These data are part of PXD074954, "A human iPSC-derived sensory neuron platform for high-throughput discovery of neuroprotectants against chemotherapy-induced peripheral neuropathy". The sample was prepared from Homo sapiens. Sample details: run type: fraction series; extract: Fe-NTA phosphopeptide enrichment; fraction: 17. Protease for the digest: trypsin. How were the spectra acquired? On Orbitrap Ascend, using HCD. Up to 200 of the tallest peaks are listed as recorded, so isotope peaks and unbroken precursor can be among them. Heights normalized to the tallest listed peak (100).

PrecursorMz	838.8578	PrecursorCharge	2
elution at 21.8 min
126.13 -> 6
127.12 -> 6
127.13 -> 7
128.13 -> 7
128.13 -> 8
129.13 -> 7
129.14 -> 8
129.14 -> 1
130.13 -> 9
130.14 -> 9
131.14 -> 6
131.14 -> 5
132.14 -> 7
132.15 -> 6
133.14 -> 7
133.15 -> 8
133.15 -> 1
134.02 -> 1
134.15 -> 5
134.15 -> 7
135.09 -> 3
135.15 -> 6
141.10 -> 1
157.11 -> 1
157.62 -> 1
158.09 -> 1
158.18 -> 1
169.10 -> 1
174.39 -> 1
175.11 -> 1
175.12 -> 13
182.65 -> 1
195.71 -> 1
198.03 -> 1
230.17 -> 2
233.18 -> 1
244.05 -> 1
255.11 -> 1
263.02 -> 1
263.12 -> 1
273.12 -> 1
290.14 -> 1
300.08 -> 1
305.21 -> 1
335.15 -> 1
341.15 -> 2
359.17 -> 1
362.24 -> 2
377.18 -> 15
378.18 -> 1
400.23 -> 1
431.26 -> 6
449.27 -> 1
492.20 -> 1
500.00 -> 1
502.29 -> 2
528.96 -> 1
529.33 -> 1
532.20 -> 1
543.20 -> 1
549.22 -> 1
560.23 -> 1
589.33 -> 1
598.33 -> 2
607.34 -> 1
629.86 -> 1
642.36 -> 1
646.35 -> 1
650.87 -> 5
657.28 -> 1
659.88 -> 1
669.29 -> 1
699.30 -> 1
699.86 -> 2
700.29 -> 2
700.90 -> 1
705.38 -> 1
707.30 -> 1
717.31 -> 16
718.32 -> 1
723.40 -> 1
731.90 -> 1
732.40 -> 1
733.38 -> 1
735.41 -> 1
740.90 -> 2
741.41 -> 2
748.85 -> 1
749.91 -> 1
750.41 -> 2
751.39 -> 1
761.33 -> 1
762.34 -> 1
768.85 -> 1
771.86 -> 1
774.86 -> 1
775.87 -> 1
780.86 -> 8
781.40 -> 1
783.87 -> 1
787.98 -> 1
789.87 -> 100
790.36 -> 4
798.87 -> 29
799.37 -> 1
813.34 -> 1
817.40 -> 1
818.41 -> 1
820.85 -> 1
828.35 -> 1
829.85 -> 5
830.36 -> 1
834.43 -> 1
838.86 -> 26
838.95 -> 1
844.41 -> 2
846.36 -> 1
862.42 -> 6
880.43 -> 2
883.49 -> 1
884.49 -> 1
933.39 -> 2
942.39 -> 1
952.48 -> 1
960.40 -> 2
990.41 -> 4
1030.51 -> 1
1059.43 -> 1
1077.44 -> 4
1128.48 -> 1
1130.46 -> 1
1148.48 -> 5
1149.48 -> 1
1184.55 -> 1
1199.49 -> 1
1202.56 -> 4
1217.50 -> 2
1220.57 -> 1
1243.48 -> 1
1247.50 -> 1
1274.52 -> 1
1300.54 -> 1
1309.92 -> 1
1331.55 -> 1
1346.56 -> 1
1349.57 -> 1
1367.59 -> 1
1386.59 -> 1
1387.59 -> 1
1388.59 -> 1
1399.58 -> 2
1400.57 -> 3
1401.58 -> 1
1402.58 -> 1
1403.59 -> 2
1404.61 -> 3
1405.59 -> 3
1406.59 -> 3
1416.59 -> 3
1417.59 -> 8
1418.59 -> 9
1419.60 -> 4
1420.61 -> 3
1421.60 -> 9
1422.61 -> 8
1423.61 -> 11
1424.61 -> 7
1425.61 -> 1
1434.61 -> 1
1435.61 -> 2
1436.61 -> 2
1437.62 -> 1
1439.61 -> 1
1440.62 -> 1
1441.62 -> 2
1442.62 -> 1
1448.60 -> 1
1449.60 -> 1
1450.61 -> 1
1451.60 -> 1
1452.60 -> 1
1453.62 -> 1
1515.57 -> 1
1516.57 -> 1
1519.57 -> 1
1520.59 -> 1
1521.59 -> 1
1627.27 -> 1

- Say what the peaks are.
  y1 175.12 | y2 290.14 | y3 377.18 | y4 492.20 | y5 549.22 | y7 717.31 | y8 846.36 | y9 933.39 | y10 990.41 | y11 1077.44 | y12 1148.48 | b1 362.24 | b7 960.40 | b9 1128.48 | b11 1300.54 | y1-H2O 157.11 | y1-NH3 158.09 | y2-NH3 273.12 | y3-H2O 359.17 | y5-NH3 532.20 | y7-H2O 699.30 | y7-NH3 700.29 | y8-H2O 828.35 | y11-H2O 1059.43 | y12-H2O 1130.46 | y13-H3PO4 1217.50 | b2-H3PO4 431.26 | b3-H3PO4 502.29 | b4-H3PO4 589.33 | b4-H2O 669.29 | b5-H3PO4 646.35 | b6-H3PO4 733.38 | b6-H2O 813.34 | b7-H3PO4 862.42 | b7-H2O 942.39 | b9-H3PO4 1030.51 | b11-H3PO4 1202.56 | b13-H3PO4 1404.61 | prec-H3PO4^2 789.87 | prec-H2O^2 829.85 | prec^2 838.86 | internal-PA-CO 141.10 | internal-PA 169.10 | internal-PAGD 341.15 | internal-PAGDSD 543.20 | tag ion 305.21 | reporter 126.13 | reporter 127.12 | reporter 127.13 | reporter 128.13 | reporter 128.13 | reporter 129.13 | reporter 129.14 | reporter 129.14 | reporter 130.13 | reporter 130.14 | reporter 131.14 | reporter 131.14 | reporter 132.14 | reporter 132.15 | reporter 133.14 | reporter 133.15 | reporter 133.15 | reporter 134.15 | reporter 134.15 | reporter 135.15 | y3+i 378.18 | y7+i 718.32 | prec-H3PO4^2+i 790.36 | prec-H2O^2+i 830.36 | y12+i 1149.48

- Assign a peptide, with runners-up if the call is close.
  - (tmtpro)-GS(ph)ASGSEPAGDSDR (0.99)

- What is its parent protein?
  Biotin--protein ligase (HLCS, P50747), residues 78 to 91.

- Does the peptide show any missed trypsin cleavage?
  No site was missed.

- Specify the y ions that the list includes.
  y1, y2, y3, y4, y5, y7, y8, y9, y10, y11 and y12.